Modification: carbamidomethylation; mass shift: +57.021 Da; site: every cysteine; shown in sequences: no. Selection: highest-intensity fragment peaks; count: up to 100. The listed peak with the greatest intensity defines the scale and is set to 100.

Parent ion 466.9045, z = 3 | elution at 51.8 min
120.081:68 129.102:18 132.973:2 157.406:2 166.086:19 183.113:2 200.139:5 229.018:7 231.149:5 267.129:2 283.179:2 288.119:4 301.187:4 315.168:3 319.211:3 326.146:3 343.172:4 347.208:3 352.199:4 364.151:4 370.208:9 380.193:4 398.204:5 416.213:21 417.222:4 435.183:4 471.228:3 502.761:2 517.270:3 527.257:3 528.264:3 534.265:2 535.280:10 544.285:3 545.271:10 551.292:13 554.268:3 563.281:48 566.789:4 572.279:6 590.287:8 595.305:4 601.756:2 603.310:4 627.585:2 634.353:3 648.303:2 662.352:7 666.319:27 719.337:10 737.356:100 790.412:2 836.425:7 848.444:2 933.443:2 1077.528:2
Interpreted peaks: 166.086 y1 +F; 551.292 y5; 666.319 y6 +D; 737.356 y7 +A; 836.425 y8 +V; 200.139 b2 +KA; 301.187 b3 +T; 416.213 b4 +D; 563.281 b5 +F; 662.352 b6 +V; 502.761 b9 2+ +ADR; 566.789 b11 2+ +AG; 534.265 y5-NH3; 648.303 y6-H2O; 183.113 b2-NH3; 283.179 b3-H2O; 398.204 b4-H2O; 545.271 b5-H2O; 634.353 a6; 288.119 int(ATD); 343.172 int(ADR); 364.151 int(TDF); 435.183 int(ATDF); 120.081 imm. F
What it could be:
1. KATDFVADRAGTF, probability 0.99
PTMs: none; Formula: C62H95N17O20; Theoretical neutral mass: 1397.6939 Da; Matched intensity: 73%; Cleavages seen: 10 of 12; Protein match: Isocitrate dehydrogenase [NADP], mitochondrial (IDH2, P48735); Species: Homo sapiens; Stretches of unproven order: K1-A2, A10-G11

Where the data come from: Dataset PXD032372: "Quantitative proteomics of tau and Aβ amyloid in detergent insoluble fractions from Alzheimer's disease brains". Sample from Homo sapiens. Conditions of this sample: material: frontal cortex; clinical group: Alzheimer's disease. The enzyme used for digestion was Lys-N. Fragmentation: HCD; instrument: Orbitrap Eclipse.